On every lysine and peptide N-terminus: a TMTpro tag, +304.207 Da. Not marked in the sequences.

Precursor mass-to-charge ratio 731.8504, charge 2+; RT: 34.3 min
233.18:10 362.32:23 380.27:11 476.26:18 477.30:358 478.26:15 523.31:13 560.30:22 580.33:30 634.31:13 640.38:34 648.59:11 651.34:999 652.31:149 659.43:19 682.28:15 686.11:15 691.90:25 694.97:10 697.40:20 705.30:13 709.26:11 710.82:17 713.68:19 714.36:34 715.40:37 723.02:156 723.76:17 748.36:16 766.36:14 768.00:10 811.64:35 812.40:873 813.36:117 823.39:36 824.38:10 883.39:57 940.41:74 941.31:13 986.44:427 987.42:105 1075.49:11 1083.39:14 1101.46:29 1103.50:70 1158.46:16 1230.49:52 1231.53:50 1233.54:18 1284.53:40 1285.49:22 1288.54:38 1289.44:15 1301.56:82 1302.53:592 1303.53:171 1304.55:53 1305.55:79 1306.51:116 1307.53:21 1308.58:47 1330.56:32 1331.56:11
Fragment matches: 362.32 (b(1)) | 477.30 (b(2)) | 478.26 (b(2) M+1) | 523.31 (y(4)) | 580.33 (y(5)) | 640.38 (b(3)) | 651.34 (y(6)) | 652.31 (y(6) M+1) | 697.40 (b(4)) | 723.02 (prec-H2O++) | 812.40 (b(5)) | 813.36 (b(5) M+1) | 823.39 (y(8)) | 824.38 (y(8) M+1) | 883.39 (b(6)) | 940.41 (b(7)) | 941.31 (b(7) M+1) | 986.44 (y(9)) | 987.42 (y(9) M+1) | 1101.46 (y(10)) | 1103.50 (b(8)) | 1231.53 (b(9)) | 1288.54 (b(10)) | 1289.44 (b(10) M+1)
Proposed peptide: GDYGDAGYQGR
Chance of being right: 99%
Calculated mass: 1461.6809 Da; Cleavages seen: 10 of 10; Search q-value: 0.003; Precursor neutral mass: 1461.686 Da; Stretches of unproven order: none

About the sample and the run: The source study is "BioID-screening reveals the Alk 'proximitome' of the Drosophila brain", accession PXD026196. Species: Drosophila melanogaster. Experimental condition: material: larval brain; extract: streptavidin pull-down of biotinylated proteins. Digested with trypsin. These are CID spectra acquired on Orbitrap Fusion Lumos. MS2 resolution: low (0.5 m/z tolerance).